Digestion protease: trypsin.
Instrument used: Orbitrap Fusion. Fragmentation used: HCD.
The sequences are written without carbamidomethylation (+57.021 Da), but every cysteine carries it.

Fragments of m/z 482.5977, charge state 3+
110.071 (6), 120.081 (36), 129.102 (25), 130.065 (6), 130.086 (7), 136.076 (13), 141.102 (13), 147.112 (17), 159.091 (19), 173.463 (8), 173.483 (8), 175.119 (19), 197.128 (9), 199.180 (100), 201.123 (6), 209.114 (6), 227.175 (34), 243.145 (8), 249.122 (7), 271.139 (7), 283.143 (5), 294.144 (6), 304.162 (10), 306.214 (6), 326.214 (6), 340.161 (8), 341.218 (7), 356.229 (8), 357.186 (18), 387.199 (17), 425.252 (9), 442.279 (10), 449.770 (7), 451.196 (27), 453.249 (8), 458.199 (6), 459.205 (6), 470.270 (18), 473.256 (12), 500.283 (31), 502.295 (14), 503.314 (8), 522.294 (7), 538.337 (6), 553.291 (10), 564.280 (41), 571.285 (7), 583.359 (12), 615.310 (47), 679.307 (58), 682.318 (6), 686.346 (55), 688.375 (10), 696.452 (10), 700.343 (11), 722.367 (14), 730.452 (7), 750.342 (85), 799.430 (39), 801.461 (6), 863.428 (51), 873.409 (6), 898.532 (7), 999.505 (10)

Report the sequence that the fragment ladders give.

With a charge of 3+, the precursor at m/z 482.5977 amounts to 1444.771 Da as a neutral molecule.

From the C-terminus, the y series, with water plus one proton (19.018) as its origin:
y1 175.119: +156.101 = R
y2 304.162: +129.043 = E
y3 451.196: +147.034 = M(+15.99)
y4 564.280: +113.084 = L/I
y5 679.307: +115.027 = D
y6 750.342: +71.035 = A
y7 863.428: +113.086 = L/I
Between the last y ion and the whole peptide (MH+): 582.35 = a gap, not read here

b series read N-terminus first; origin at a proton (1.007):
b2 227.175: +226.168 = tentatively L/I + L/I
b3 341.218: +114.043 = N
b ion 583.359: +242.141 = a mass that would fit E + L/I, or K + N

What the steps support is (226.168 Da)N(242.141 Da)LADLM[+15.9949]ER; they leave the rest open. Leu and Ile weigh the same, so both are written L.

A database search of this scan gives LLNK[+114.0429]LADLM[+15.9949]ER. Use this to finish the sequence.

- LL: calculated 226.168, observed 226.168
- K[+114.0429]: calculated 242.138, observed 242.141
The whole peptide comes to 1444.771 Da, against 1444.771 measured.

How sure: secure
Ions assigned: y1 at 175.119, a2 at 199.180, b2 at 227.175, y2 at 304.162, y5++ at 340.161, b3 at 341.218, int K[+114.0429]L at 356.229, int NK[+114.0429] at 357.186, y3-CH4SO at 387.199, y3 at 451.196, int LNK[+114.0429] at 470.270, y4-CH4SO at 500.283, y8++ at 553.291, y4 at 564.280, b4 at 583.359, y5-CH4SO at 615.310, y5 at 679.307, y6-CH4SO at 686.346, y6 at 750.342, y7-CH4SO at 799.430, y7 at 863.428